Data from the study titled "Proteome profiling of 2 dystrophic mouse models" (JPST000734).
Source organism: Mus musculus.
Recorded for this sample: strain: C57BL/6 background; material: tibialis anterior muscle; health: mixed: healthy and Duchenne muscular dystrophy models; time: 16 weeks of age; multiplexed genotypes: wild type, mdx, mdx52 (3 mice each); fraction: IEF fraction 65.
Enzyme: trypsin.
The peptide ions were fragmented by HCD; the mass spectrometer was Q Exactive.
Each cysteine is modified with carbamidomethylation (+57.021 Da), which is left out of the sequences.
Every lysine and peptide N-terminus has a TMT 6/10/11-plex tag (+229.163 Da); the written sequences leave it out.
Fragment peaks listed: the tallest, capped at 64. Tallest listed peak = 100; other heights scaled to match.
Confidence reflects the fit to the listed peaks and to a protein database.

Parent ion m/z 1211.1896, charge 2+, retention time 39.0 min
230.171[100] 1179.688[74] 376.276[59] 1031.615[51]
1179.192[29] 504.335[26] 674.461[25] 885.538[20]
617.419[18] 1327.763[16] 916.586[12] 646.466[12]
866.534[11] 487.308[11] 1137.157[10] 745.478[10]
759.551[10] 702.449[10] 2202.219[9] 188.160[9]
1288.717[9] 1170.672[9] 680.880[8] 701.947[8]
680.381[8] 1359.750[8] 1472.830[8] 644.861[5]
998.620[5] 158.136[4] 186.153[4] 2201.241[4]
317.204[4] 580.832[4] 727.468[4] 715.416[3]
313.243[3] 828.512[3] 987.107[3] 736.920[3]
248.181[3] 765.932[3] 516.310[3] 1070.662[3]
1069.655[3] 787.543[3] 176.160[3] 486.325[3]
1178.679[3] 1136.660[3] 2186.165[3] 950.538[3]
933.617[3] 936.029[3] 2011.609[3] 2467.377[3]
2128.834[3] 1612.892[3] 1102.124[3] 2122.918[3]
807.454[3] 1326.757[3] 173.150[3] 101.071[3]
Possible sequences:
- SKIEDEQALGM(ox)QLQK, almost certain, 99%
Modified residues: oxidation on M11
Precursor error: +3.8 ppm
Explained intensity: 78%
Measured neutral mass: 2420.365 Da
Stretches of unproven order: E6-Q7, G10-M11
What each peak is: [(376.28, "y1"), (504.34, "y2"), (617.42, "y3"), (745.48, "y4"), (317.20, "b1"), (674.46, "b2"), (787.54, "b3"), (916.59, "b4"), (1031.62, "b5"), (1288.72, "b7"), (644.86, "b7++"), (1359.75, "b8"), (680.38, "b8++"), (1472.83, "b9"), (736.92, "b9++"), (486.33, "y2-H2O"), (487.31, "y2-NH3"), (727.47, "y4-H2O"), (828.51, "y5-CH4SO"), (885.54, "y6-CH4SO"), (998.62, "y7-CH4SO"), (1069.66, "y8-CH4SO"), (1326.76, "y10-CH4SO"), (1612.89, "b11-CH4SO"), (646.47, "a2"), (759.55, "a3"), (1179.19, "parent-CH4SO++"), (715.42, "int KIED"), (101.07, "immonium Q"), (230.17, "intact tag"), (680.88, "b8++ 13C"), (1070.66, "y8-CH4SO 13C"), (1179.69, "parent-CH4SO++ 13C")]